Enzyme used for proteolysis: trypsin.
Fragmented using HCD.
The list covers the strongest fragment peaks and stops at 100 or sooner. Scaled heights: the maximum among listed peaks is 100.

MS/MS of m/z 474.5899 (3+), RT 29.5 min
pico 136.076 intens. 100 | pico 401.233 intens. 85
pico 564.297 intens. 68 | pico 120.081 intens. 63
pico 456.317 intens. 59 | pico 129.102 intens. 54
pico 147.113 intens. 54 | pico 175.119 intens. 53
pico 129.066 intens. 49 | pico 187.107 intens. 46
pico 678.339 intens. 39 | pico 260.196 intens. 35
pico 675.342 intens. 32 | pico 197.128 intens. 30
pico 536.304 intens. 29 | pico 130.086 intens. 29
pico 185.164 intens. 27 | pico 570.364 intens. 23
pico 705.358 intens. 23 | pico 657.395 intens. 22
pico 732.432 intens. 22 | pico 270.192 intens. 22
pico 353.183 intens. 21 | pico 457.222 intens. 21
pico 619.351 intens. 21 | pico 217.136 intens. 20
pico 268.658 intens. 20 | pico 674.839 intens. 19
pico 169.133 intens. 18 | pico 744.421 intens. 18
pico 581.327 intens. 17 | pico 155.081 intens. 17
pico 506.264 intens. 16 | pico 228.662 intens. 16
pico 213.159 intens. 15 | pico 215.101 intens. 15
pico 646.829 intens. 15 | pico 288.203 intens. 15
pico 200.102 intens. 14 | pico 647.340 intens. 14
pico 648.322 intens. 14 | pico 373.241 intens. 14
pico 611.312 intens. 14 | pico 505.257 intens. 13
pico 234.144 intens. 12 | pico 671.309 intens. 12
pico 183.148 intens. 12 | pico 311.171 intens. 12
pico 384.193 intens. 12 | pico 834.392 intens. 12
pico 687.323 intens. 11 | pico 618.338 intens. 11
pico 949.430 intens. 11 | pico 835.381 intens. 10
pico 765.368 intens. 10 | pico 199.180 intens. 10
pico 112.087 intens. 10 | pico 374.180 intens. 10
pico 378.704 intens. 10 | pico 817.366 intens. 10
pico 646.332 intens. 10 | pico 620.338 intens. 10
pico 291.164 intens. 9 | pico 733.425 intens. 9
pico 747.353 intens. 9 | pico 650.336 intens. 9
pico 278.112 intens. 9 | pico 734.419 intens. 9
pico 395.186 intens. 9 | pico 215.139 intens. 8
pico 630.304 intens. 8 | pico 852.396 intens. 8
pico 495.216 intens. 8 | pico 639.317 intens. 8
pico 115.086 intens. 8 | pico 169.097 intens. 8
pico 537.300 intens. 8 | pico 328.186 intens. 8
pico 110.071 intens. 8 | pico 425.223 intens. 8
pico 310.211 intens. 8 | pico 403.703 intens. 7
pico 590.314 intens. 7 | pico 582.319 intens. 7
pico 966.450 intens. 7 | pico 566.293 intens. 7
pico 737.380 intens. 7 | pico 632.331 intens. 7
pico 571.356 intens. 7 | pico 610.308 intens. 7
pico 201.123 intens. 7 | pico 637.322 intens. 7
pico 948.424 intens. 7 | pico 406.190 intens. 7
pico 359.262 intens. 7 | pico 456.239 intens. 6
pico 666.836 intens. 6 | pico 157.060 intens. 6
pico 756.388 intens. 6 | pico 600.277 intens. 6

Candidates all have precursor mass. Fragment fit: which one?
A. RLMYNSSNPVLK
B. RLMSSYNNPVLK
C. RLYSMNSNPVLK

Option A: RLMYNSSNPVLK. Matched ions (b and y): 16 for A, 11 for B and 12 for C.

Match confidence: very high
Peak annotations: 112.087 immonium R-NH3; 129.102 y(1)-H2O; 130.086 y(1)-NH3; 136.076 immonium Y; 147.113 y(1); 201.123 b(3)^2; 228.662 y(4)^2; 260.196 y(2); 270.192 b(2); 310.211 PVL internal; 311.171 NPV internal; 359.262 y(3); 373.241 a(3); 374.180 b(6)-H2O^2; 401.233 b(3); 456.317 y(4); 536.304 a(4); 564.297 b(4); 570.364 y(5); 657.395 y(6); 678.339 b(5); 737.380 a(6); 744.421 y(7); 747.353 b(6)-H2O; 765.368 b(6); 834.392 b(7)-H2O; 835.381 b(7)-NH3; 852.396 b(7); 948.424 b(8)-H2O; 949.430 b(8)-NH3; 966.450 b(8)